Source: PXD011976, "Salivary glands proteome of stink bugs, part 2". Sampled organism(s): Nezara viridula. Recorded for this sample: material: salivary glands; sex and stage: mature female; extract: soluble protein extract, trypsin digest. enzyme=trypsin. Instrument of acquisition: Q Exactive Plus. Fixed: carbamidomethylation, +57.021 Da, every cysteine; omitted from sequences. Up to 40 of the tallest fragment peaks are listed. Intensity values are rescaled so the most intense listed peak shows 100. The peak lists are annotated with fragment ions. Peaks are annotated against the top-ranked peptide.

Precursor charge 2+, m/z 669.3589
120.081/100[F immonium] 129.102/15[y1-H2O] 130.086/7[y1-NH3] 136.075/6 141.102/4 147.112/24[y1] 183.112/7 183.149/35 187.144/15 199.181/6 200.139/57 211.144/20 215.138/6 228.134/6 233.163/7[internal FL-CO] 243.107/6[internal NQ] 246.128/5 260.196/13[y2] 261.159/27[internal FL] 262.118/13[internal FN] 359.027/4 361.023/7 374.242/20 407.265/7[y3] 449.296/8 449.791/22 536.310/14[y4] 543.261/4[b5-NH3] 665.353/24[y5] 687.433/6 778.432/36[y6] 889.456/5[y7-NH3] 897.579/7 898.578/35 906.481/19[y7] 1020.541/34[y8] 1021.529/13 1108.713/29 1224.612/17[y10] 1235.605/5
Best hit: LGFNQLEEFLK
Assignment confidence: 99%
Chemical formula: C63H96N14O18 | Backbone bonds with an ion: 9 of 10 | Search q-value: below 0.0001 | Protein match: Tudor domain-containing protein 7 (NEZAVI_LOCUS15282, A0A9P0HTP4) | Protein's organism: Nezara viridula | Observed mass: 1336.703 Da